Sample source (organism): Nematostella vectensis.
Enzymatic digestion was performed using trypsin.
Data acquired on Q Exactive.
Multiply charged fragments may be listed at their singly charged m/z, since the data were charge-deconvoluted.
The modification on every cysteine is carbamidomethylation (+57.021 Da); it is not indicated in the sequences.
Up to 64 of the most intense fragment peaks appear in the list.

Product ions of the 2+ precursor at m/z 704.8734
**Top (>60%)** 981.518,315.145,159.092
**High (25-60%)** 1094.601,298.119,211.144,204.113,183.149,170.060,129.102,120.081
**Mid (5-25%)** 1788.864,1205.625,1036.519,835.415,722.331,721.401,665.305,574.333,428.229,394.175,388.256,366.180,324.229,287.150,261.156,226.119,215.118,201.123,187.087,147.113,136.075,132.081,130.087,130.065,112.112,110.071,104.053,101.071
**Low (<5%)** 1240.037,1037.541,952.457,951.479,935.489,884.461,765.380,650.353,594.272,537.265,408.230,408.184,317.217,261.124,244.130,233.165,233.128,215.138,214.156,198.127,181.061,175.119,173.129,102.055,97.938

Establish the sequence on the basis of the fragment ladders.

The neutral mass is 1407.732 Da for the 2+ precursor at m/z 704.8734.

From a start of water plus a proton (19.018), the y ions read from the C-terminal end:
y1 147.113: +128.095 = K
y3 317.217: +170.104 = maybe A + V, or G + L/I; order not shown
y4 388.256: +71.039 = A
y5 574.333: +186.077 = W
y6 721.401: +147.068 = F
y7 884.461: +163.060 = Y
y8 981.518: +97.057 = P
y9 1094.601: +113.083 = L/I
From the last y ion to the whole peptide (MH+): 314.14 = maybe Q + W; order not shown

The b series is read from the N-terminus and starts from a proton (1.007):
b2 315.145: +314.138 = maybe Q + W; order not shown
b3 428.229: +113.084 = L/I
b(n) 835.415: +407.186 = a gap, left open

Result: <314.138>LPYFWA<170.104>K, incomplete where a mass is shown. Mass does not tell L from I, so L stands for either.

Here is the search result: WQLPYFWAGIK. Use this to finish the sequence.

314.138 = WQ (calculated 314.138)
170.104 = GI (calculated 170.106)
Calculated mass 1407.734 Da; observed 1407.732 Da.

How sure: near certain
Ions assigned: imm. Q at 101.071; imm. F at 120.081; y1-H2O at 129.102; y1-NH3 at 130.087; imm. Y at 136.075; y1 at 147.113; imm. W at 159.092; int(LP-CO) at 183.149; int(LP) at 211.144; int(PY-CO) at 233.128; int(PY) at 261.124; a2 at 287.150; b2-NH3 at 298.119; b2 at 315.145; y3 at 317.217; y4 at 388.256; b3 at 428.229; y5 at 574.333; int(PYFW) at 594.272; int(PYFWA) at 665.305; y6 at 721.401; int(PYFWAG) at 722.331; b6 at 835.415; y7 at 884.461; y8 at 981.518; y9 at 1094.601; y10-NH3 at 1205.625